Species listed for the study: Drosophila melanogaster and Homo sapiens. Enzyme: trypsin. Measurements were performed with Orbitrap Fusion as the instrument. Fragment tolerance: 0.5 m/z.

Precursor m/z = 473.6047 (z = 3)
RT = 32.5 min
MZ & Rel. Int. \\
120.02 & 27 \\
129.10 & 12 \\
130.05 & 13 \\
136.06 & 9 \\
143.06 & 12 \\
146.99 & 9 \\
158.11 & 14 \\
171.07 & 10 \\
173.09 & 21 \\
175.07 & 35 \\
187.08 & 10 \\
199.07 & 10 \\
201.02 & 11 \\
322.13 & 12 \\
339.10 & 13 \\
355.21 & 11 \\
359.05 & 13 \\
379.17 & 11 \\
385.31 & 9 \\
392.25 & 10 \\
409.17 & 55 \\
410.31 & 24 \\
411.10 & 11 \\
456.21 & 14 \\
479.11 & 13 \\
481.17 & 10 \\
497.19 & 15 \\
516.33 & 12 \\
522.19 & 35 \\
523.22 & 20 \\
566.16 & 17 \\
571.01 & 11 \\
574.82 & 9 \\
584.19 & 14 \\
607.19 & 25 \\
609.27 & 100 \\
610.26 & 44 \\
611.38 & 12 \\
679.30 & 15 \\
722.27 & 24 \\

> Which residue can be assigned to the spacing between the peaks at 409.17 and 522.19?
Delta = 113.02; match: leucine or isoleucine (L/I) (residue mass 113.08).

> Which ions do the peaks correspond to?
m/z 175.07: y1 +R
m/z 322.13: y2 +F
m/z 409.17: y3 +S
m/z 522.19: y4 +I
m/z 609.27: y5 +S
m/z 722.27: y6 +L
m/z 355.21: b4
m/z 584.19: b7 +AAS
m/z 679.30: b8-H2O
m/z 497.19: b6 or y9 2+
m/z 120.02: imm F
m/z 610.26: y5 isotope

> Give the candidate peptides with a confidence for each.
SPGIAASLLSISFR (99%)

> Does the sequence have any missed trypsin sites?
Zero.

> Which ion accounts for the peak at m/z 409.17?
m/z 409.17: y3, the last 3 residues (SFR), charge 1+.